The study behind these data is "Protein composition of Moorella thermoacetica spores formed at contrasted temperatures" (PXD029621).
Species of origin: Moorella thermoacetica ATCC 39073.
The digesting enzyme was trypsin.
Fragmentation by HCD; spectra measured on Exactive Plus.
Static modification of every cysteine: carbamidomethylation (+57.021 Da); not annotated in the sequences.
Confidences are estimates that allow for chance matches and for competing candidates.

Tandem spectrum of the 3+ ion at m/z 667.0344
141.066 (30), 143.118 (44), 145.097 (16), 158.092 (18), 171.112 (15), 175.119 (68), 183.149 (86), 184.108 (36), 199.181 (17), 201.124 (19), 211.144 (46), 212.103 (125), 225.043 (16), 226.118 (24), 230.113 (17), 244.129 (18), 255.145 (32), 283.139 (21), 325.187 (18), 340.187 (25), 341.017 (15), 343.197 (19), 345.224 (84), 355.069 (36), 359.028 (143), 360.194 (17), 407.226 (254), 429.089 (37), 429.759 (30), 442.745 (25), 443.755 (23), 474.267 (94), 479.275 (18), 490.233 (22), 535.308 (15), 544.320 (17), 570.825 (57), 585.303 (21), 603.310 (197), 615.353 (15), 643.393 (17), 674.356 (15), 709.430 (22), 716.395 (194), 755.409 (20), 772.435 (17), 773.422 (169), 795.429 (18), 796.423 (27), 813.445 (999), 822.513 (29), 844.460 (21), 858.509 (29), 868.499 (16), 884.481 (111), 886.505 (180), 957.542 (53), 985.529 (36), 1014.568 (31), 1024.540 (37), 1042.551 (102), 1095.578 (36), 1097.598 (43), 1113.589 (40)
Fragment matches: 175.119 = y1 +R, 345.224 = y3 +GI, 474.267 = y4 +E, 813.445 = y7 +PLE, 407.226 = y7 2+, 884.481 = y8 +A, 442.745 = y8 2+, 985.529 = y9 +T, 1042.551 = y10 +G, 1113.589 = y11 +A, 244.129 = b2 +DK, 343.197 = b3 +V, 490.233 = b4 +M[+15.9949], 603.310 = b5 +L, 716.395 = b6 +L, 773.422 = b7 +G, 886.505 = b8 +I, 443.755 = b8 2+, 957.542 = b9 +A, 479.275 = b9 2+, 1014.568 = b10 +G, 158.092 = y1-NH3, 795.429 = y7-H2O, 796.423 = y7-NH3, 1024.540 = y10-H2O, 1095.578 = y11-H2O, 226.118 = b2-H2O, 325.187 = b3-H2O, 585.303 = b5-H2O, 755.409 = b7-H2O, 868.499 = b8-H2O, 1097.598 = b11-H2O, 858.509 = a8, 143.118 = int LG-CO, 171.112 = int LG, 183.149 = int PL-CO, 211.144 = int PL, 212.103 = int AGT-H2O, 230.113 = int AGT, 340.187 = int PLE, 360.194 = int VM[+15.9949]L
Sequence: DKVM[+15.9949]LLGIAGTAPLEEGIR - 99%
Modified residues: oxidation on M4
Molecular formula: C87H151N23O28S
Error: -0.3 ppm
Observed mass: 1998.081 Da
Residues whose order the peaks leave open: D1-K2, P13-E15, G17-I18